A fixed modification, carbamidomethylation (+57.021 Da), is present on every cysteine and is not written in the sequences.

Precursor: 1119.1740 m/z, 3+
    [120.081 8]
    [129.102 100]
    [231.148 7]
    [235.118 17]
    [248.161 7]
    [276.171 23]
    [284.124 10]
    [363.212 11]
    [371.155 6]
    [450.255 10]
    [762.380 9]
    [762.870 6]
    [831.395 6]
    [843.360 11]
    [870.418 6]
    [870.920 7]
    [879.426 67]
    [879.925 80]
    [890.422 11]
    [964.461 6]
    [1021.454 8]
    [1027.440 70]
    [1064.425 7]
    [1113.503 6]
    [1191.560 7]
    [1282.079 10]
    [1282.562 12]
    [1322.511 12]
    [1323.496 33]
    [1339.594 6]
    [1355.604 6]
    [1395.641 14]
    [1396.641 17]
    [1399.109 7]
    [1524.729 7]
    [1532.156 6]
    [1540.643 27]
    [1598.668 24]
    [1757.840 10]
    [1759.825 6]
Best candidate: FKPGESFGGETSN[Deamidated]SGDPHKGFSVDYYNTTTK 90%
Modifications: deamidation on N13
Molecular formula: C148H211N37O53
Theoretical neutral mass: 3354.4953 Da
Precursor error: +1.5 ppm
Share of listed intensity explained: 71%
Cleavages seen: 12 of 30
Protein: A-kinase anchor protein 3 (AKAP3, O75969)
Position in protein: 61-91
Neutral mass: 3354.500 Da
Marked peaks:
120.08	immonium F
129.10	y1-H2O
248.16	y2
276.17	b2
284.12	int(PGE)
363.21	int(PHK)
371.16	int(PGES)
450.26	y4
762.38	y13 2+
870.42	y15-H2O 2+
870.92	y15-NH3 2+
879.43	y15 2+
879.93	y15 2+ iso1
890.42	y7
1113.50	precursor-NH3 3+
1191.56	y10
1282.08	y24 2+
1339.59	b13
1355.60	y25 2+
1395.64	y12
1396.64	y12 iso1
1399.11	y26 2+
1532.16	y29-NH3 2+
1540.64	y29 2+
1598.67	b16
1757.84	y15

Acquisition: This sample is of Homo sapiens origin. Digestion enzyme: trypsin. The method of fragmentation was HCD.